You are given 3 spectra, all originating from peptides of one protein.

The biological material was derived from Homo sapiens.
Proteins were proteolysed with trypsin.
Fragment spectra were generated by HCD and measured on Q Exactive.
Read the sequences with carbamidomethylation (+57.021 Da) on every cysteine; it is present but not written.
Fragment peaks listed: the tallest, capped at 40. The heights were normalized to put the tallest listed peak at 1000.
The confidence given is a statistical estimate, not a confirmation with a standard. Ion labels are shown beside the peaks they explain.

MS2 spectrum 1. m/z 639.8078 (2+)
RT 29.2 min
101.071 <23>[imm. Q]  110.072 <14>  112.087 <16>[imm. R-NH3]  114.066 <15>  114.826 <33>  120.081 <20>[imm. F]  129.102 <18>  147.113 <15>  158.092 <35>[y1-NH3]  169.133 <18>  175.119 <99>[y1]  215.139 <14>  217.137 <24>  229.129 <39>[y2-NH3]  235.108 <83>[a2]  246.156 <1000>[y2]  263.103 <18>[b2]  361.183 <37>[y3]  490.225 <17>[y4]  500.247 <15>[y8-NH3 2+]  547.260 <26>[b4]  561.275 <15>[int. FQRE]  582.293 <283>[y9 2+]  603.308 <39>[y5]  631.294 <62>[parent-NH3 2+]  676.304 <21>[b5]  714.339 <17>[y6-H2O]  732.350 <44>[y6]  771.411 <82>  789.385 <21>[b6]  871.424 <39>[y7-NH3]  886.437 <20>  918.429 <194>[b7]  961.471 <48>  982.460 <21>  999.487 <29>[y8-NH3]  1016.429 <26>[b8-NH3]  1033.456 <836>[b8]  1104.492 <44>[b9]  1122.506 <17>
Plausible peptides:
  DFQRELEDAR: near certain

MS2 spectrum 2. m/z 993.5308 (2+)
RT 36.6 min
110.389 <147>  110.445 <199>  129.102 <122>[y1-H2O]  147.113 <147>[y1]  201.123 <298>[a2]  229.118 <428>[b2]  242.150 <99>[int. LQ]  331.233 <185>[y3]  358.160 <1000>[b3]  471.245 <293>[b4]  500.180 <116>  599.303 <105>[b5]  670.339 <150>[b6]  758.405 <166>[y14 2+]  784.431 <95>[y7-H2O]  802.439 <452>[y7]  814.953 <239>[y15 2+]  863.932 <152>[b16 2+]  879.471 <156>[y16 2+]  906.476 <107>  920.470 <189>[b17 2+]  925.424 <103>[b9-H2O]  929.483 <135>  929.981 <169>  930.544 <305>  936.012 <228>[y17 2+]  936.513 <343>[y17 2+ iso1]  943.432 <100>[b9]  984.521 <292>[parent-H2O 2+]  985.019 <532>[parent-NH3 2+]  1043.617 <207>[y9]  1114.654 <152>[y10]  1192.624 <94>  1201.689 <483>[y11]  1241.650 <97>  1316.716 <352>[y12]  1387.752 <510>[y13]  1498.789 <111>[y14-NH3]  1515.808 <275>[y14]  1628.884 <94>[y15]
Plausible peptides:
  DLELQADSAIKGREEAIK: near certain

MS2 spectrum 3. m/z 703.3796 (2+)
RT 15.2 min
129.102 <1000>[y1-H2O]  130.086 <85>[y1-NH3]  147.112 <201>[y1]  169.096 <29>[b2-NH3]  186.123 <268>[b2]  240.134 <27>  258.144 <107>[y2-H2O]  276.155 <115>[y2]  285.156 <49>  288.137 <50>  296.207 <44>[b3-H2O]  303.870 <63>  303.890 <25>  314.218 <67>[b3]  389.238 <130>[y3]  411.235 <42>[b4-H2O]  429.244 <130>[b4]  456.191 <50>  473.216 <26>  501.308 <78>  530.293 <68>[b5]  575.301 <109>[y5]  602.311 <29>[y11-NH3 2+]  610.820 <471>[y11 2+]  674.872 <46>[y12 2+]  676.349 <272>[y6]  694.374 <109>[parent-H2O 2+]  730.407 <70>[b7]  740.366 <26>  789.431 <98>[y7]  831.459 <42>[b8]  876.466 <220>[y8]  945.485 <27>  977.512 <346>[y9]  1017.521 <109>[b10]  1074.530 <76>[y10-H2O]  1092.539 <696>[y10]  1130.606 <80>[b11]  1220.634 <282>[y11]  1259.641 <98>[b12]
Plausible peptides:
  GKKDTSITGELEK: near certain

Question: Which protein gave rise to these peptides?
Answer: Myosin-11 (MYH11, P35749).